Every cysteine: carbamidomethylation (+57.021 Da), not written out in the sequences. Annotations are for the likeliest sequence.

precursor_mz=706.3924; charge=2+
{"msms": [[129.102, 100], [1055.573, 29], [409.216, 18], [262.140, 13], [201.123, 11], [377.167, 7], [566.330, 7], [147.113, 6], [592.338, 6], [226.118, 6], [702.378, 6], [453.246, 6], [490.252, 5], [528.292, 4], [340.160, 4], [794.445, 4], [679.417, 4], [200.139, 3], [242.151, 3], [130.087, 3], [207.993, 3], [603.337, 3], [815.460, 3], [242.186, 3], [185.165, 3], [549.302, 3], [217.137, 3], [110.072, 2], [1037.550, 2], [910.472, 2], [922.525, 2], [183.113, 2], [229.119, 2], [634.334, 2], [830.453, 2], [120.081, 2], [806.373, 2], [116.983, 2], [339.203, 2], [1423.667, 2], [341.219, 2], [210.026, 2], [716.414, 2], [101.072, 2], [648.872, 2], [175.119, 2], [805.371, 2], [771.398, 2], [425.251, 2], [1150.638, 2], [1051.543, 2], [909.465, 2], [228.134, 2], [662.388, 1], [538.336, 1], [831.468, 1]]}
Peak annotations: {"y1 +K": 147.113, "y2 +D": 262.140, "y3 +D": 377.167, "y4 +I": 490.252, "y5 +L": 603.337, "y6 +L": 716.414, "y7 +N": 830.453, "y9 +PQ": 1055.573, "y9^2": 528.292, "y10^2 +K": 592.338, "y11^2 +L": 648.872, "b2 +DL": 229.119, "b8": 922.525, "b10 +ID": 1150.638, "y1-H2O": 129.102, "y1-NH3": 130.087, "y9-H2O": 1037.550, "b3-H2O": 339.203, "a2": 201.123, "internal PQN": 340.160, "internal NLL": 341.219, "internal PQNL": 453.246, "internal PQNLL": 566.330, "internal PQNLLI": 679.417, "Imm-Q": 101.072}
Best match: DLKPQNLLIDDK [very strong]
Modifications: none
Molecular formula: C62H106N16O21
Matched intensity: 72%
Backbone bonds with an ion: 10 of 11
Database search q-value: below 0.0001
Species: Homo sapiens
Neutral mass: 1410.770 Da

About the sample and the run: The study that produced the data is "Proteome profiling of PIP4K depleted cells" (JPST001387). The sample originates from Homo sapiens. Experimental condition: strain: U2OS; material: cells. Proteins were cut into peptides with trypsin. Instrument: Q Exactive.